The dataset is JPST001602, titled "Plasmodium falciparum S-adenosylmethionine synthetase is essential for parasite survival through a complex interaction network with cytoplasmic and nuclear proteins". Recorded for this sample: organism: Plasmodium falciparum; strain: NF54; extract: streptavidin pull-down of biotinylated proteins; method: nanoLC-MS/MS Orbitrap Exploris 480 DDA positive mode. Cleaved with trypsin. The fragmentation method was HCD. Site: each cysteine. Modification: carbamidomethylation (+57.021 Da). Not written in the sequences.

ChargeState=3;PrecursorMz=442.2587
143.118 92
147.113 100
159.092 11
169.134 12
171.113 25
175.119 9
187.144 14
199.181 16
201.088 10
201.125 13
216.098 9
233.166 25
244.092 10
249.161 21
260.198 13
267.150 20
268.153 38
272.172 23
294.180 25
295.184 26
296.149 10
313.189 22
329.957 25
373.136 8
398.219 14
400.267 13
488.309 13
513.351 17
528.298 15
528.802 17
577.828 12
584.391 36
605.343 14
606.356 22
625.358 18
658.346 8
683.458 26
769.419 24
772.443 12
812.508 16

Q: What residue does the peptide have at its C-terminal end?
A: The residue is arginine (R).

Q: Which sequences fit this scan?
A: GIVGDAEVALKPR, secure

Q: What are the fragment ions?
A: 143.118: a2+, 171.113: b2+, 175.119: y1+, 244.092: internal GDA, 272.172: y2+, 373.136: internal GDAE, 400.267: y3+, 513.351: y4+, 528.298: y10++, 528.802: y10++ isotope, 577.828: y11++, 584.391: y5+, 683.458: y6+, 812.508: y7+